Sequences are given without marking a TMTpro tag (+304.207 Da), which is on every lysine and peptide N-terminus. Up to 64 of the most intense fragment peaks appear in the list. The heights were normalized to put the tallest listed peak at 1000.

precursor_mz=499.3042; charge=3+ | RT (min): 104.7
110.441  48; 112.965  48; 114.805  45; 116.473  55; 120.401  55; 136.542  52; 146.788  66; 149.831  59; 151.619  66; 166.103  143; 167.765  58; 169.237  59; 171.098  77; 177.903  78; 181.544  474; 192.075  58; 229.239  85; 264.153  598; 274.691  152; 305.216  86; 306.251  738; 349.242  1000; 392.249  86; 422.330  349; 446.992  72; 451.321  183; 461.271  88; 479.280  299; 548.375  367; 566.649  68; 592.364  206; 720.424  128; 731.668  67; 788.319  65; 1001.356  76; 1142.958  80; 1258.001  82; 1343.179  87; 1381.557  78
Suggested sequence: SSLQLDPK (very strong)
PTMs: only the fixed ones
Elemental formula: C54[13C]14H116N12[15N]4O20
Calculated mass: 1494.8903 Da
Error: +0.3 ppm
Share of listed intensity explained: 25%
Bonds covered: 6 of 7
Protein: Arf-GAP with SH3 domain, ANK repeat and PH domain-containing protein 1 (Asap1, Q9QWY8)
Organism: Mus musculus
Marked peaks: 274.691 (y2 2+); 305.216 (cleaved tag); 392.249 (b1); 451.321 (y1); 461.271 (b2-H2O); 479.280 (b2); 548.375 (y2); 592.364 (b3); 720.424 (b4)

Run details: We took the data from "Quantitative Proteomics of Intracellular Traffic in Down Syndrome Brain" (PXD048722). The sample under study is from Mus musculus. Sample details: strain: Ts65Dn x B6C3F1 offspring; material: cerebral cortex synaptic fraction; extract: Triton-insoluble synaptic fraction. enzyme=trypsin. These spectra were measured on Orbitrap Fusion.